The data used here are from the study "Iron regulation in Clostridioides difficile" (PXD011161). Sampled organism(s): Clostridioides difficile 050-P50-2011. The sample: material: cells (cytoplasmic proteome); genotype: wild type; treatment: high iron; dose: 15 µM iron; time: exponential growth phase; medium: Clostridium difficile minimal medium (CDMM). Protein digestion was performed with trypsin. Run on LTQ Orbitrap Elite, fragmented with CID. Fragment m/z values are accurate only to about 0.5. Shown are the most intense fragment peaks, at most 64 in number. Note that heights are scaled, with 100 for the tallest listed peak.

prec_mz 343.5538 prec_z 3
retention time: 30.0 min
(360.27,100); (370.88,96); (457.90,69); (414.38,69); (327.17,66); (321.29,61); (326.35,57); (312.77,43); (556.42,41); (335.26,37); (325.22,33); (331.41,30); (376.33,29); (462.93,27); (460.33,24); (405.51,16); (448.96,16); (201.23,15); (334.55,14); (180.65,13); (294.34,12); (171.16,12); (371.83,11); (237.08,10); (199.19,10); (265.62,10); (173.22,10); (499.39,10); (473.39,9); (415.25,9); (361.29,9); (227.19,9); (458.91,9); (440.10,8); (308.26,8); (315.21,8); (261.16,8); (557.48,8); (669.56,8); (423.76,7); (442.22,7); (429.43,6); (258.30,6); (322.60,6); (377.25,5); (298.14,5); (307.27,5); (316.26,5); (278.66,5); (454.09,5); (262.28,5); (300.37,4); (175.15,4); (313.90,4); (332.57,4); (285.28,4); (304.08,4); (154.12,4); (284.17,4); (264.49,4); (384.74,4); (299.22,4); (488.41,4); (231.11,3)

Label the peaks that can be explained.
y3^2 = 180.65, y2 = 261.16, y5^2 = 265.62, b6^2 = 278.66, y6^2 = 294.34, b7-H2O^2 = 326.35, a3 = 327.17, b7^2 = 335.26, y3 = 360.27, y3 iso1 = 361.29, y4 = 473.39, b5 = 499.39, b6 = 556.42, b6 iso1 = 557.48, b7 = 669.56

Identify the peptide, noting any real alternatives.
KILSGGIVNK (90%)

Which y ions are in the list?
y2, y3, y4, y5 and y6.

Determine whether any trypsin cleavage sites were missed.
Yes: after K1 (1 in all).